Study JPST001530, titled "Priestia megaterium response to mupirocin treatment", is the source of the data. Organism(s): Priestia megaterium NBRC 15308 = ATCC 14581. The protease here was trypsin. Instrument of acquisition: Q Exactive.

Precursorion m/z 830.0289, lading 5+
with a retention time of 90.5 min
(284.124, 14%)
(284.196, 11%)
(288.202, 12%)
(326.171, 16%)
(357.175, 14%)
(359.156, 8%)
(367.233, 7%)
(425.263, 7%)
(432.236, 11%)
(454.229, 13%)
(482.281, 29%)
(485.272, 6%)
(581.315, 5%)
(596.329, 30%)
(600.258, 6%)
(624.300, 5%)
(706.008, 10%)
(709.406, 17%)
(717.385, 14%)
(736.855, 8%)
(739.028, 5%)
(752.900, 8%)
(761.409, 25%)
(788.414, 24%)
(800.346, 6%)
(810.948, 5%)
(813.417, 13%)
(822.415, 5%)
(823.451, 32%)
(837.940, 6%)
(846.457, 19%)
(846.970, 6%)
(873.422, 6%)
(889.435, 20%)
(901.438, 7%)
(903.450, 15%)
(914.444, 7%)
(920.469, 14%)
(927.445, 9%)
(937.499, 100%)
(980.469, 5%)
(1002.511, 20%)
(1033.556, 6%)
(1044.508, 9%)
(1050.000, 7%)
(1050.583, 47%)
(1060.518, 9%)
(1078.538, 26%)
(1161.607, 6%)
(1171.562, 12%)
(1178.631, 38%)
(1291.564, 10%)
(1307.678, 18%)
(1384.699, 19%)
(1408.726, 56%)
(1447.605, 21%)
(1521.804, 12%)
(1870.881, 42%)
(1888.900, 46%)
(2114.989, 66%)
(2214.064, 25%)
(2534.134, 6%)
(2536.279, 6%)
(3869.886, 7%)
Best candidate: KNEIISEYKTHANDTGSPEVQIAVLTEQINNLNGHLR, probability 0.98
Mods: none; Elemental formula: C178H289N53O61; Theoretical neutral mass: 4145.1141 Da; Explained intensity: 70%; Bond coverage: 21 of 36; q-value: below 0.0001; Order taken from the database: K1-I4, I5-D14, T15-G16, P18-E19, L36-R37
Fragment matches: 288.20 [y2+], 425.26 [y3+], 482.28 [y4+], 596.33 [y5+], 709.41 [y6+], 823.45 [y7+], 937.50 [y8+], 1050.58 [y9+], 1178.63 [y10+], 1307.68 [y11+], 1408.73 [y12+], 1521.80 [y13+], 761.41 [y13++], 810.95 [y14++], 846.46 [y15++], 485.27 [b4+], 822.42 [b14++], 901.44 [b16++], 1888.90 [b17+], 2114.99 [b19+], 2214.06 [b20+], 1171.56 [b21++], 920.47 [y8-NH3+], 1033.56 [y9-NH3+], 1161.61 [y10-NH3+], 581.32 [y10-NH3++], 752.90 [y13-NH3++], 837.94 [y15-NH3++], 1870.88 [b17-H2O+], 284.20 [IAV internal], 326.17 [PEV internal], 357.18 [NEI internal], 359.16 [TEQ internal], 454.23 [PEVQ internal]